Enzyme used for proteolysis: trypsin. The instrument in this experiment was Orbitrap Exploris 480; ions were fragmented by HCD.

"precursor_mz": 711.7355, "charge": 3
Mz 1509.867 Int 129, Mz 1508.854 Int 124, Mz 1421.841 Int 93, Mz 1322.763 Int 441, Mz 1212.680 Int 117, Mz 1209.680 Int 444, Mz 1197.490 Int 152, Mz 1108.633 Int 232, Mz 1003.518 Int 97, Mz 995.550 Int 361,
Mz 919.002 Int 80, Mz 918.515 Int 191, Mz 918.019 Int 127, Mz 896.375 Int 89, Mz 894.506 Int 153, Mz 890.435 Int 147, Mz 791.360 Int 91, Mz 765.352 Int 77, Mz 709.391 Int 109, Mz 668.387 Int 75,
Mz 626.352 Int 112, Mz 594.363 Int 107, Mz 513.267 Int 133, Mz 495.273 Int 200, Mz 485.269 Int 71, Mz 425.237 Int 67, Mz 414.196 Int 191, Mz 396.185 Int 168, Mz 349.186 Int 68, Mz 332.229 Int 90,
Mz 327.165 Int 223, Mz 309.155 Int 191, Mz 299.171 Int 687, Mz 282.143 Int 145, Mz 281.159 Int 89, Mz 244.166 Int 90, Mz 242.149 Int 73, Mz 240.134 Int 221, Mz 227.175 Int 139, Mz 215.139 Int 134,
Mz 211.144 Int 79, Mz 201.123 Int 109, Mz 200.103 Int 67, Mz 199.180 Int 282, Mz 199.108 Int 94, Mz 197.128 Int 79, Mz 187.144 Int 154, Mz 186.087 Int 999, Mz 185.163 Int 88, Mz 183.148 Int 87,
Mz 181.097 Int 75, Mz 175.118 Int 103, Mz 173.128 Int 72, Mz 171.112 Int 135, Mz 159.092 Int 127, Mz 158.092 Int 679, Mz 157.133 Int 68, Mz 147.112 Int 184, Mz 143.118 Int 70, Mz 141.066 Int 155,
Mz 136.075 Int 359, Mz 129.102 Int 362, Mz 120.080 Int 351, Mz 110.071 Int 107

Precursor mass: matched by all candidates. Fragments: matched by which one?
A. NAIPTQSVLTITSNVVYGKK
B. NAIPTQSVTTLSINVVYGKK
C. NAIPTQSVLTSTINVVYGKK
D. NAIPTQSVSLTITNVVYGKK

A
Ion types: b and y; matched: 13 for A, 9 for B, 11 for C and 9 for D.

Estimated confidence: confident, 99%
Peaks accounted for: y1-H2O (129.102), immonium Y (136.075), y1 (147.112), a2 (158.092), int(PT-CO) (171.112), int(PT-H2O) (181.097), int(IP-CO) (183.148), b2 (186.087), int(LT-CO) (187.144), int(LT-H2O) (197.128), int(PT) (199.108), int(IP) (211.144), int(LT) (215.139), b3-H2O (281.159), b3-NH3 (282.143), b3 (299.171), int(PTQ-H2O) (309.155), int(PTQ) (327.165), y3 (332.229), int(YGK) (349.186), int(PTQS) (414.196), int(PTQSV) (513.267), y5 (594.363), int(PTQSVL) (626.352), y8 (894.506), y17++ (918.019), y17++ isotope (918.515), y9 (995.550), y10 (1108.633), y11 (1209.680), y12 (1322.763), y13 (1421.841), y14 (1508.854), y14 isotope (1509.867)